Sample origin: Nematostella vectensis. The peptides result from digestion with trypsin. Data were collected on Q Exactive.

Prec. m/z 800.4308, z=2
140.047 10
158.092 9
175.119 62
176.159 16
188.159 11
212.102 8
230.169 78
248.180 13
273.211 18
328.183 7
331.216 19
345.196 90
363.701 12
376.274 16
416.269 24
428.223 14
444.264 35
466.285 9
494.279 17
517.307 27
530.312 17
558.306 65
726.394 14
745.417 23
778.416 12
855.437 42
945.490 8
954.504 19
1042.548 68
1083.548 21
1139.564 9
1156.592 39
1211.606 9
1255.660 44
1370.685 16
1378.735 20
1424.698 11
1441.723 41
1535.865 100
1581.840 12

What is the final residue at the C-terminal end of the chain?
Arginine, written R.

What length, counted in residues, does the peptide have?
12 amino acid residues.

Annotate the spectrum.
y1 at 175.119 | y4 at 517.307 | y6 at 745.417 | y8 at 945.490 | y9 at 1042.548 | y10 at 1156.592 | y11 at 1255.660 | b1 at 345.196 | b2 at 444.264 | b3 at 558.306 | b5 at 726.394 | b6 at 855.437 | b7 at 954.504 | b8 at 1083.548 | b9 at 1211.606 | y1-NH3 at 158.092 | y10-NH3 at 1139.564 | a2 at 416.269 | a3 at 530.312 | int. NP at 212.102 | tag ion at 230.169

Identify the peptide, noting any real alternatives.
(+229.16)-DVNPAEVEQTIR (0.99)

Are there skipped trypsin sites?
The peptide contains none.

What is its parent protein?
Dynein intermediate chain 3, ciliary (NEMVEDRAFT_v1g186877, A7S8B8), residues 84 to 95.

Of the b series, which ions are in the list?
b1, b2, b3, b5, b6, b7, b8 and b9.

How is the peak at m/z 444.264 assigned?
m/z 444.264: b2, the first 2 residues (DV), charge 1+.